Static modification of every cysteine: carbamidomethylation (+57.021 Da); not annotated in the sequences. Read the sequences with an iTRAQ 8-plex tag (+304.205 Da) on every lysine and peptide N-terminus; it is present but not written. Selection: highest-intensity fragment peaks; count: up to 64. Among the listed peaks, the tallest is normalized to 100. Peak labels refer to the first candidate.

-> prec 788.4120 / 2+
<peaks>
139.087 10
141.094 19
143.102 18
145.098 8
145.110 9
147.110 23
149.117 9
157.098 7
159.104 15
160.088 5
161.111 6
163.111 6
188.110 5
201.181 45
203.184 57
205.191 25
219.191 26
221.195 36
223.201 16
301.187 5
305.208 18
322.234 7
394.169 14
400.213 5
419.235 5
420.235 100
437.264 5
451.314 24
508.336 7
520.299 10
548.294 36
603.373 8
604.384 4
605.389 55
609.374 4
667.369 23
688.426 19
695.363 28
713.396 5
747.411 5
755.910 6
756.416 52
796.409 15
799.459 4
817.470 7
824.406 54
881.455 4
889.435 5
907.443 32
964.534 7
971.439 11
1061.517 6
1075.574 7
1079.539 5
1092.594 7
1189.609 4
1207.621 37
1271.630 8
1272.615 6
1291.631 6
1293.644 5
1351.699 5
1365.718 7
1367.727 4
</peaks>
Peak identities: 451.314 [y1 +K], 508.336 [y2 +G], 605.389 [y3 +P], 881.455 [y5 +EM[Oxidation]], 420.235 [b1 +D], 548.294 [b2 +Q], 695.363 [b3 +F], 824.406 [b4 +E], 971.439 [b5 +M[Oxidation]], 688.426 [y4-CH4SO], 817.470 [y5-CH4SO], 964.534 [y6-CH4SO], 1092.594 [y7-CH4SO], 907.443 [b5-CH4SO], 1061.517 [b7-CH4SO], 520.299 [a2], 667.369 [a3], 796.409 [a4], 756.416 [precursor-CH4SO++]
Call: DQFEM[Oxidation]PGK
Est. probability: 99%
PTMs: oxidation on M5
Monoisotopic mass: 1574.8224 Da
Mass error: -8.2 ppm
Share of listed intensity explained: 48%
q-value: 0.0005

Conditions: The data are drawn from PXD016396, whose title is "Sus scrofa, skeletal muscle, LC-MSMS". The sample is from Sus scrofa domesticus. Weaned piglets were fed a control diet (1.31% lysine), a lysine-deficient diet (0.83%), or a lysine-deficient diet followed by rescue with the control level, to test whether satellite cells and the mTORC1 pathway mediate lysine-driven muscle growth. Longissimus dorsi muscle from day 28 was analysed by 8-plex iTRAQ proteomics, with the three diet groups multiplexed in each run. Muscle lysed in SDS/urea buffer with PMSF, reduced with TCEP, alkylated with iodoacetamide, trypsin digested, iTRAQ 8-plex labelled, pooled and fractionated; nano-LC-MS/MS on an Orbitrap instrument. Sample conditions: run type: fraction series; strain: Duroc x Landrace x Large White crossbred; material: longissimus dorsi skeletal muscle; multiplexed diets: control (1.31% lysine), lysine deficiency (0.83% lysine), lysine rescue, pooled reference; fraction: 10. The protease here was trypsin. Tandem mass spectra were obtained on Orbitrap Fusion by means of HCD fragmentation.